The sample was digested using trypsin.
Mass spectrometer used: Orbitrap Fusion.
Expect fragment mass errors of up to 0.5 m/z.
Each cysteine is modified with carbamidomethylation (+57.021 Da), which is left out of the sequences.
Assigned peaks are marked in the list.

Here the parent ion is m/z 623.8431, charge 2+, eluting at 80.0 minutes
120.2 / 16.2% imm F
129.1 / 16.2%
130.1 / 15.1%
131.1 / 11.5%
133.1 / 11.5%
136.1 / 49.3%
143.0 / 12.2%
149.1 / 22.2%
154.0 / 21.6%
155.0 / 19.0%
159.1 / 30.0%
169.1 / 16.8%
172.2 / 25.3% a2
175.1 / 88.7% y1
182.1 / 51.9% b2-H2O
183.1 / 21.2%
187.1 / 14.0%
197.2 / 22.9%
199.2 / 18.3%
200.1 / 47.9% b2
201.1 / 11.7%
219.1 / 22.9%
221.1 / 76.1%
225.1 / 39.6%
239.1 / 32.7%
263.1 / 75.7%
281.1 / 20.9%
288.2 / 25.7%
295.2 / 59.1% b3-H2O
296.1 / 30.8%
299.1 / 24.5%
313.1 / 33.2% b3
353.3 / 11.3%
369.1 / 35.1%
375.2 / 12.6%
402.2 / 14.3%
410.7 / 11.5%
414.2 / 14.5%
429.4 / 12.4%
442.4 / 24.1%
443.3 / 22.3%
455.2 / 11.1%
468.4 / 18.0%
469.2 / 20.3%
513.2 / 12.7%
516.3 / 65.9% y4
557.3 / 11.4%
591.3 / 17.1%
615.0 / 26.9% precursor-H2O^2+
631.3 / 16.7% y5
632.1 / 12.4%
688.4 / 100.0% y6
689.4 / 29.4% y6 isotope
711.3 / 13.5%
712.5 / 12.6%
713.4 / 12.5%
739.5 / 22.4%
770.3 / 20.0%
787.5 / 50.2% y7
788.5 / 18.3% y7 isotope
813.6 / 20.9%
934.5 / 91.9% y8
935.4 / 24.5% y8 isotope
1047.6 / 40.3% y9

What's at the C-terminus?
R (arginine).

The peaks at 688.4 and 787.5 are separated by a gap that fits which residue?
Observed difference: 99.1. Matching residue: valine (V). Residue mass: 99.1.

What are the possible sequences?
1) QAIFVGDLIDR (confidence 99%)

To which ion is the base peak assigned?
m/z 688.4: y6, the last 6 residues (GDLIDR), charge 1+.

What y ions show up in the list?
y1, y4, y5, y6, y7, y8 and y9.

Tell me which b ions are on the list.
b2 and b3.

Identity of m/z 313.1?
m/z 313.1, ion b3, the first 3 residues (QAI), charge 1+.